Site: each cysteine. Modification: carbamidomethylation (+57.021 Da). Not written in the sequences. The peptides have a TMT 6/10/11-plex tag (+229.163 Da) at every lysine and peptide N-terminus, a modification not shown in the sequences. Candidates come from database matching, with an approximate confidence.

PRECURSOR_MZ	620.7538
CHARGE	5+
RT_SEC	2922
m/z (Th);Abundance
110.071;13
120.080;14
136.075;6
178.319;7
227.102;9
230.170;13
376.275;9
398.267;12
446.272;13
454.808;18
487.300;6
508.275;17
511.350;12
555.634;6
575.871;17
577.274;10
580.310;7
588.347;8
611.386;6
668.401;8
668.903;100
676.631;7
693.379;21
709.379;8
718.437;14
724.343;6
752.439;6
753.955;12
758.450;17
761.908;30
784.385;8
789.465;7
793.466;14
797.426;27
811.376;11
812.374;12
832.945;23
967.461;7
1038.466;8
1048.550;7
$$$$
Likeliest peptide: KHALLEADVAAHQDRIDGITIQAR
Reliability: confident, 99%
PTMs: only the fixed ones | Molecular formula: C129[13C]8H229N39[15N]2O40 | Monoisotopic mass: 3098.7355 Da | Intensity explained: 70% | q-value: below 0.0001 | Taxon: Homo sapiens | Neutral mass: 3098.733 Da | Order taken from the database: K1-A3, Q13-D17, G18-I19, I21-R24
Annotated peaks: 487.300 y_4, 588.347 y_5, 758.450 y_7, 693.379 y_12++, 761.908 y_13++, 508.275 y_13+++, 797.426 y_14++, 832.945 y_15++, 555.634 y_15+++, 398.267 b_3++, 454.808 b_4++, 511.350 b_5++, 575.871 b_6++, 611.386 b_7++, 668.903 b_8++, 446.272 b_8+++, 718.437 b_9++, 753.955 b_10++, 110.071 imm(H), 230.170 whole tag

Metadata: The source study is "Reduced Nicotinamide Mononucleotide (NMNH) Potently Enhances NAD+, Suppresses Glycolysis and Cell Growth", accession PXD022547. Sample origin: Homo sapiens. Conditions of this sample: material: cultured cells. Digestion was done with trypsin. Instrument and fragmentation method: Orbitrap Fusion Lumos, HCD.